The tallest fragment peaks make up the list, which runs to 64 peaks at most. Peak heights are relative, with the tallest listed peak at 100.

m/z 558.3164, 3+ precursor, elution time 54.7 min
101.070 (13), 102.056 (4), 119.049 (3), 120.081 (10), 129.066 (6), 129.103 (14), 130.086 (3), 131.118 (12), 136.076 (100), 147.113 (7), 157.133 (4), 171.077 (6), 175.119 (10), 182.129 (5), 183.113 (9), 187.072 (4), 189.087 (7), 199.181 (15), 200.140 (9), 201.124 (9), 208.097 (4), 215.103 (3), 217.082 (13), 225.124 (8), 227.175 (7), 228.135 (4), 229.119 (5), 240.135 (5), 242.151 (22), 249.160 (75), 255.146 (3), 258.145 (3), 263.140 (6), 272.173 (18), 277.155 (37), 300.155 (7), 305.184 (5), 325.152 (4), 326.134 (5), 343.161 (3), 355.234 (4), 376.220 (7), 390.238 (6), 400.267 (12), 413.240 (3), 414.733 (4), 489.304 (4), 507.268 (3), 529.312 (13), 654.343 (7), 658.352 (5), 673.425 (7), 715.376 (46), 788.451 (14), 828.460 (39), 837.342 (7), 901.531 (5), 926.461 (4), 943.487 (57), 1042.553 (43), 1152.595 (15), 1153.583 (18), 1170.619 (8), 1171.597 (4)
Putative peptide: LYILQVDLGEEKPR
Confidence: moderate, 70%
Alternative assignments: LYILQVDIGEEKPR (very low, 25%)
The sequence fits with Ile and with Leu.
Measured neutral mass: 1671.927 Da
Ions assigned under the best match: 101.070: imm(Q), 102.056: imm(E), 136.076: imm(Y), 175.119: y(1), 187.072: int(GE), 199.181: int(IL-CO), 200.140: int(QV-CO), 201.124: int(DL-CO), 215.103: int(VD), 227.175: int(IL), 228.135: int(QV), 229.119: int(DL), 240.135: int(EK-H2O), 242.151: int(LQ), 249.160: a(2), 255.146: y(2)-NH3, 258.145: int(EK), 272.173: y(2), 277.155: b(2), 300.155: int(LGE), 343.161: int(QVD), 355.234: int(ILQ), 390.238: b(3), 400.267: y(3), 414.733: y(7)++, 529.312: y(4), 658.352: y(5), 715.376: y(6), 828.460: y(7), 926.461: y(8)-NH3, 943.487: y(8), 1042.553: y(9), 1152.595: y(10)-H2O, 1153.583: y(10)-NH3, 1170.619: y(10)
Another precursor seems to contribute: TDIDALIASAK (2+), giving 147.113: y(1), 217.082: b(2), 305.184: y(3), 376.220: y(4), 489.304: y(5), 673.425: y(7), 788.451: y(8), 901.531: y(9)

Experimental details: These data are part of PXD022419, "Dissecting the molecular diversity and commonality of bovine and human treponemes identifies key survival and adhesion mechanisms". Sample conditions: material: cell pellet. The protease here was trypsin. Spectra were acquired on Q Exactive.